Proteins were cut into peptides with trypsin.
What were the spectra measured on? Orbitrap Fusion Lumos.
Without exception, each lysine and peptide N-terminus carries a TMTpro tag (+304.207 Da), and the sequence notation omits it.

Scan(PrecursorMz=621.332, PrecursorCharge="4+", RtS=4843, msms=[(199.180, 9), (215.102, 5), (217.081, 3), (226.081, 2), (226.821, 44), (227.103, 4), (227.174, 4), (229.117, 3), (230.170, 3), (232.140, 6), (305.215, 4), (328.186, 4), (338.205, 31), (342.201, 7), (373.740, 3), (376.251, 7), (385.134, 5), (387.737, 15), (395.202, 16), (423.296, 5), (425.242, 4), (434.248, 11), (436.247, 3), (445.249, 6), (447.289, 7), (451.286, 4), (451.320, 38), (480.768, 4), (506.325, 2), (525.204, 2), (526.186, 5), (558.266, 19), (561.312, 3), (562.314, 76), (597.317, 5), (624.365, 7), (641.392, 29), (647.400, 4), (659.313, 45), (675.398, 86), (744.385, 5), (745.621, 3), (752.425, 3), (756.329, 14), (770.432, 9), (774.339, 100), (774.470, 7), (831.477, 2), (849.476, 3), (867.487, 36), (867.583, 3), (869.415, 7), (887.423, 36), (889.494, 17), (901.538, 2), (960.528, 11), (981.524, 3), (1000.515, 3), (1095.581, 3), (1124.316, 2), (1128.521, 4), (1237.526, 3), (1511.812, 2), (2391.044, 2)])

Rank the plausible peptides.
AADLVDALGQENNPEW[+3.9949]K (very likely, 90%)

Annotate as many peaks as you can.
b4 = 675.398 | b3 = 562.314 | y1 = 451.320 | y4 = 867.487 | y2 = 641.392 | b6 = 889.494 | y4^2 = 434.248 | b7 = 960.528 | y3 = 770.432 | b2 = 447.289 | b1 = 376.251 | y2-NH3 = 624.365 | b5 = 774.470 | internal VD = 215.102 | a4 = 647.400 | internal PE = 227.103 | intact tag = 305.215 | internal DLV = 328.186 | y4-H2O^2 = 425.242 | internal DL = 229.117 | y3-H2O = 752.425 | y4-H2O = 849.476 | y5 = 981.524 | y6 = 1095.581

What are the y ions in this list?
y1, y2, y3, y4, y5 and y6.

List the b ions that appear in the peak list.
b1, b2, b3, b4, b5, b6 and b7.